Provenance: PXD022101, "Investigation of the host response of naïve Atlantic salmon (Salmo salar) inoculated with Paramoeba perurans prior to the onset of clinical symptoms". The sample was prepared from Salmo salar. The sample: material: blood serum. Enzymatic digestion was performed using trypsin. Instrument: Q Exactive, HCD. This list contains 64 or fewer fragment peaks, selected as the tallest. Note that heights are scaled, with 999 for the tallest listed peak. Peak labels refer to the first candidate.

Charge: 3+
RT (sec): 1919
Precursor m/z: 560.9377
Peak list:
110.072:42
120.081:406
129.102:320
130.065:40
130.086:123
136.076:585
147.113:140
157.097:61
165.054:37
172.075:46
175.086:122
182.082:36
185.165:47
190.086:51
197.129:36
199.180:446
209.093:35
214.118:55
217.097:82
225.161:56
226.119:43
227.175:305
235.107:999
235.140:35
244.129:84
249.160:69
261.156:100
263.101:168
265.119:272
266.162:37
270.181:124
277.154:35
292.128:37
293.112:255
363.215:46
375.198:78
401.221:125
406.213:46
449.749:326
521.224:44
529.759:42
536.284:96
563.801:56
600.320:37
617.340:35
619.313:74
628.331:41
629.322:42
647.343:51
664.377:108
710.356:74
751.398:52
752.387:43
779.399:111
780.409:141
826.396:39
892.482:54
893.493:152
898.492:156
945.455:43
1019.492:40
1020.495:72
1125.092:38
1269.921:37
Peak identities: 147.113 y1 +K | 261.156 y2 +N | 536.284 y4 +FQ | 664.377 y5 +K | 401.221 y6++ +H | 898.492 y7 +P | 449.749 y7++ | 563.801 y9++ +LD | 628.331 y10++ +E | 263.101 b2 +DF | 129.102 y1-H2O | 130.086 y1-NH3 | 244.129 y2-NH3 | 647.343 y5-NH3 | 619.313 y10-H2O++ | 235.107 a2 | 265.119 int(YE-CO) | 266.162 int(HK) | 293.112 int(YE) | 363.215 int(PHK) | 521.224 int(YELD) | 752.387 int(PHKFQN) | 110.072 immonium H | 120.081 immonium F | 136.076 immonium Y
Sequence: DFYELDPHKFQNK, firm
PTMs: none
Formula: C78H109N19O23
Precursor error: -1.8 ppm
Intensity explained: 62%
Bonds covered: 9 of 12
Protein: Alpha-1,4 glucan phosphorylase (pygma, A0A1S3L2W8)
Species: Salmo salar
Precursor neutral mass: 1679.791 Da